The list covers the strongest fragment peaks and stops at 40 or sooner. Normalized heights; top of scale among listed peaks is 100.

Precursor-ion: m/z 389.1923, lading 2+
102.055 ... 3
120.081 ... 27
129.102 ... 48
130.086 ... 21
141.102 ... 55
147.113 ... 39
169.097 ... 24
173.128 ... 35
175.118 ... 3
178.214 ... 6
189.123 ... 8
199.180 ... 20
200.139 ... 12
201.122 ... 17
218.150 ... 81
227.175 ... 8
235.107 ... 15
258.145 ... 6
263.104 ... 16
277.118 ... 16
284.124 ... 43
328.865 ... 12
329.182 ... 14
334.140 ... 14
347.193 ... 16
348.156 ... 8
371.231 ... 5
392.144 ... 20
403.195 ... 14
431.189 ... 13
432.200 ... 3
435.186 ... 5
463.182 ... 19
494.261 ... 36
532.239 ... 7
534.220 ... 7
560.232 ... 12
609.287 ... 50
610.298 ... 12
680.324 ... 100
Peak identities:
- 147.113: y1
- 218.150: y2
- 347.193: y3
- 494.261: y4
- 609.287: y5
- 680.324: y6
- 169.097: b2
- 284.124: b3
- 431.189: b4
- 560.232: b5
- 129.102: y1-H2O
- 130.086: y1-NH3
- 200.139: y2-H2O
- 201.122: y2-NH3
- 329.182: y3-H2O
- 141.102: a2
- 403.195: a4
- 532.239: a5
- 235.107: int. DF-CO
- 263.104: int. DF
- 277.118: int. FE
- 334.140: int. ADF
- 348.156: int. FEA
- 392.144: int. DFE
- 463.182: int. ADFE
- 102.055: immonium E
- 120.081: immonium F
- 432.200: b4 M+1
- 610.298: y5 M+1
Peptide call: PADFEAK (prob. 99%)
Formula: C35H52N8O12
Calculated mass: 776.3705 Da
Cleavages seen: 6 of 6
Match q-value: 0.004
Observed mass: 776.370 Da

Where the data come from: Conditions of this sample: run type: standard; material: synthetic tryptic peptide pool. Spectra from Orbitrap Fusion ETD, fragmentation method HCD. The peptides are synthetic standards.